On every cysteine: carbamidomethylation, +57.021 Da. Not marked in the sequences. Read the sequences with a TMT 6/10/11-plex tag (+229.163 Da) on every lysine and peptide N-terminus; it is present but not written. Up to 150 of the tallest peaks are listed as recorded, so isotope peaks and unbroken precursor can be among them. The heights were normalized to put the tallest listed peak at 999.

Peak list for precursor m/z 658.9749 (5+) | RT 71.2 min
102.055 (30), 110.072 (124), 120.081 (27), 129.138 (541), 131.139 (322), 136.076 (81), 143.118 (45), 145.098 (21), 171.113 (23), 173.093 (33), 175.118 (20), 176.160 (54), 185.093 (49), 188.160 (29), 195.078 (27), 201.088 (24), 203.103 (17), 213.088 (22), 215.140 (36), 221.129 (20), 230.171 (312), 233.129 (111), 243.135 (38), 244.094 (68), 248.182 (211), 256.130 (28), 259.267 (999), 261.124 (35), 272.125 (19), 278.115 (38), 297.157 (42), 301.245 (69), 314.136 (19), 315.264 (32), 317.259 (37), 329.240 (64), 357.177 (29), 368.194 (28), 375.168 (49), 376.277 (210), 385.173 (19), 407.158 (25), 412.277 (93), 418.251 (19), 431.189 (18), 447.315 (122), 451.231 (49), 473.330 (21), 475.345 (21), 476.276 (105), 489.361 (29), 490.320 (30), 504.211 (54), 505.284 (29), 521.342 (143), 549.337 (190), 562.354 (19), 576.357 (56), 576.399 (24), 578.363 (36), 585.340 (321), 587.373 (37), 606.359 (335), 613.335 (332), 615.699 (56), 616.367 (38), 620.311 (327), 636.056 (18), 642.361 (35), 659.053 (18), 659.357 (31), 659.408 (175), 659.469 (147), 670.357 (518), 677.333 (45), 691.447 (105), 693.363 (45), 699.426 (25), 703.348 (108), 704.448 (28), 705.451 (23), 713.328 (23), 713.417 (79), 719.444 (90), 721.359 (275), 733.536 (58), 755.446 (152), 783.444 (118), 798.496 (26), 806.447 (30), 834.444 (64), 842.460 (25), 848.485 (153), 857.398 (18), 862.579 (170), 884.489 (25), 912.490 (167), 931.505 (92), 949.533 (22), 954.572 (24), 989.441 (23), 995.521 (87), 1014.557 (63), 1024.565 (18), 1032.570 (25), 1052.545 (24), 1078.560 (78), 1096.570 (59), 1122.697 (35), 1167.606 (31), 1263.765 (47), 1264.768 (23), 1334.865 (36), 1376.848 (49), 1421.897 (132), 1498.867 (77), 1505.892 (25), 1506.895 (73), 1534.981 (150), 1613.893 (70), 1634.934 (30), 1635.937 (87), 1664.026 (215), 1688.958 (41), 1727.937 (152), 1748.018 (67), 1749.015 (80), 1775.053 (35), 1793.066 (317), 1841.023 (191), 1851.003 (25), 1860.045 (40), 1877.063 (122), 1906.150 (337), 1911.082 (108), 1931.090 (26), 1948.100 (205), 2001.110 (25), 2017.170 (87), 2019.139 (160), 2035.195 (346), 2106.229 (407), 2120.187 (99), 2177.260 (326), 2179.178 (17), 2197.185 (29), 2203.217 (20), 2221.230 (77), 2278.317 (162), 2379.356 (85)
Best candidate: VM(ox)HGLETTAAELEELSKDEKK
Conf.: 99%
Modified residues: oxidation on M2
Error: +4.0 ppm
Matched intensity: 53%
Backbone bonds with an ion: 19 of 20
Protein: Bis(5'-nucleosyl)-tetraphosphatase PrpE [asymmetrical] (prpE, O31614)
Location: 91-111
Taxon: Bacillus subtilis
Measured neutral mass: 3289.838 Da
Residues whose order the peaks leave open: K17-D18
Identified fragments: 376.28 is y1, 733.54 is y2, 862.58 is y3, 1334.87 is y5, 1421.90 is y6, 1534.98 is y7, 1664.03 is y8, 1793.07 is y9, 1906.15 is y10, 636.06 is y10 3+, 2035.20 is y11, 2106.23 is y12, 2177.26 is y13, 2278.32 is y14, 2379.36 is y15, 329.24 is b1, 476.28 is b2, 613.34 is b3, 670.36 is b4, 783.44 is b5, 912.49 is b6, 1775.05 is y9-H2O, 2017.17 is y11-H2O, 412.28 is b2-CH4SO, 549.34 is b3-CH4SO, 606.36 is b4-CH4SO, 719.44 is b5-CH4SO, 848.49 is b6-CH4SO, 949.53 is b7-CH4SO, 995.52 is b7-H2O, 1096.57 is b8-H2O, 1167.61 is b9-H2O, 301.25 is a1, 585.34 is a3, 642.36 is a4, 755.45 is a5, 884.49 is a6, 143.12 is GL-CO internal, 145.10 is TA-CO internal, 171.11 is GL internal, 173.09 is TA internal, 185.09 is TT-H2O internal, 201.09 is AE internal, 203.10 is TT internal, 215.14 is LE-CO internal, 243.14 is LE internal, 272.13 is AAE internal, 102.06 is imm(E), 110.07 is imm(H), 230.17 is intact tag, 129.14 is reporter ion, 131.14 is reporter ion

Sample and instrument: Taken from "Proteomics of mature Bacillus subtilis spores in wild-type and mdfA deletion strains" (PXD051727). Biological source: Bacillus subtilis PY79. Experimental condition: strain: PY79; material: mature spores; extract: high pH reversed-phase peptide fraction; fraction: 4. Digested with trypsin. Note that the instrument was Orbitrap Fusion.